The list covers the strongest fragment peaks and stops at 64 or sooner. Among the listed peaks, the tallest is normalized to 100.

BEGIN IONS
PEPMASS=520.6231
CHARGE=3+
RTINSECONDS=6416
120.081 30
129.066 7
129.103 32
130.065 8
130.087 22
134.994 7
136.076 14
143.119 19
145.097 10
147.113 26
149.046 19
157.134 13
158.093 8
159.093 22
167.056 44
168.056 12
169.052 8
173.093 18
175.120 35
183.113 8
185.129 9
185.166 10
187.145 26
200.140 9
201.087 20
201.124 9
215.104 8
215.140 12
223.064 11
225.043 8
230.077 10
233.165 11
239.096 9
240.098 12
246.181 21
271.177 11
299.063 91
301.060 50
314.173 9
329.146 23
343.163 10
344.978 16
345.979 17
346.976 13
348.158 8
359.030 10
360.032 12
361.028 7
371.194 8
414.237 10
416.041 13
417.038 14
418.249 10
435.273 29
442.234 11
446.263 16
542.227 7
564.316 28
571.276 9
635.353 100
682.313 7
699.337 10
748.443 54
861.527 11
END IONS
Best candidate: VDNLEQILAEFIR
Reliability: high, 99%
Precursor error: +7.7 ppm
Share of listed intensity explained: 37%
Backbone bonds with an ion: 10 of 12
Neutral mass: 1558.847 Da
Residues the ladder does not order: V1-D2, F11-I12
Annotation: 635.353 y_5, 748.443 y_6, 175.120 y_1, 120.081 immonium F, 435.273 y_3, 564.316 y_4, 329.146 b_3, 861.527 y_7, 271.177 y_2-NH3, 442.234 b_4, 699.337 b_6, 343.163 internal DNL, 418.249 y_3-NH3, 414.237 a_4, 314.173 internal LAE, 571.276 b_5, 158.093 y_1-NH3, 348.158 internal AEF, 371.194 internal LEQ, 215.104 b_2, 682.313 b_6-NH3

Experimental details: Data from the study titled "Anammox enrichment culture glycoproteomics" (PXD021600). The study covers Candidatus Kuenenia stuttgartensis and Candidatus Brocadia sapporoensis. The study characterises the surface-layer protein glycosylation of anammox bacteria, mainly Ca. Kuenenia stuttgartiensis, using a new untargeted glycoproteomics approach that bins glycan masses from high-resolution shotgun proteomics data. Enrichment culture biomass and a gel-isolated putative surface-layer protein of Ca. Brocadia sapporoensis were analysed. Sample details: material: enrichment culture biomass. The proteins had been digested by trypsin. These are HCD spectra acquired on Q Exactive.